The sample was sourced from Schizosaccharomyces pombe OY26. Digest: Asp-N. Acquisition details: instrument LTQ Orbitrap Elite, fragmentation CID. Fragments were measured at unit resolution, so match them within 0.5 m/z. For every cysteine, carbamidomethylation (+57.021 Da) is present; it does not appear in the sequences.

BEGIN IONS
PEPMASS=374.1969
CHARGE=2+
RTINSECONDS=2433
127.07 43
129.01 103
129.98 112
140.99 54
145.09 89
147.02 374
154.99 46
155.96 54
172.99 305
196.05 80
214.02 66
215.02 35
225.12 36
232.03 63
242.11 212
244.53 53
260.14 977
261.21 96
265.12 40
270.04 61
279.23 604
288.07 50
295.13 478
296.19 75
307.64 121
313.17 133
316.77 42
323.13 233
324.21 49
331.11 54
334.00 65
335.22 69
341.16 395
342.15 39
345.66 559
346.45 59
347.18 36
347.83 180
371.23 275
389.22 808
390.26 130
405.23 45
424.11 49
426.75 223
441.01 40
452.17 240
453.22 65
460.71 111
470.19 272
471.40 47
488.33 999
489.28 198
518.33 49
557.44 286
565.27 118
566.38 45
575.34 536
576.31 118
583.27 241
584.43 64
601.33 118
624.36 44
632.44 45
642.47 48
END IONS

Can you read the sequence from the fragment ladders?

The precursor at m/z 374.1969, charge 2+, has a neutral mass of 746.379 Da.

y series | from C-terminus | start H2O + H+ (19.018):
y1 147.02: +128.00 = K/Q
y3 389.22: +242.20 = a gap that fits E + L/I, or K/Q + N (order open)
y4 488.33: +99.11 = V
y5 575.34: +87.01 = S
y6 632.44: +57.10 = G
Subtracting the last y ion from MH+: 114.95 = D

b-ion ladder, read starting at the N-terminus, from a single proton (1.007):
b2 172.99: +171.98 = a gap that fits A + T, or D + G (order open)
b(n) 601.33: +428.34 = a stretch of undetermined residues
Taking water and the last b ion from MH+ leaves 128.05 = K/Q

Reading, N- to C-terminus: DGSV[242.20](K/Q) (unresolved stretches are given as masses).

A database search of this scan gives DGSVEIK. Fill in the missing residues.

242.20 = EI (calculated 242.127)
Its calculated mass is 746.381 Da, and the precursor gives 746.379.

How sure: almost certain
Ions assigned: 129.01 y1-H2O; 145.09 a2; 147.02 y1; 154.99 b2-H2O; 172.99 b2; 232.03 a3; 242.11 b3-H2O; 260.14 b3 or y2; 331.11 a4; 341.16 b4-H2O; 371.23 y3-H2O; 389.22 y3; 390.26 y3 iso1; 470.19 b5-H2O; 488.33 y4; 489.28 y4 iso1; 575.34 y5; 576.31 y5 iso1; 583.27 b6-H2O; 584.43 b6-H2O iso1; 601.33 b6; 632.44 y6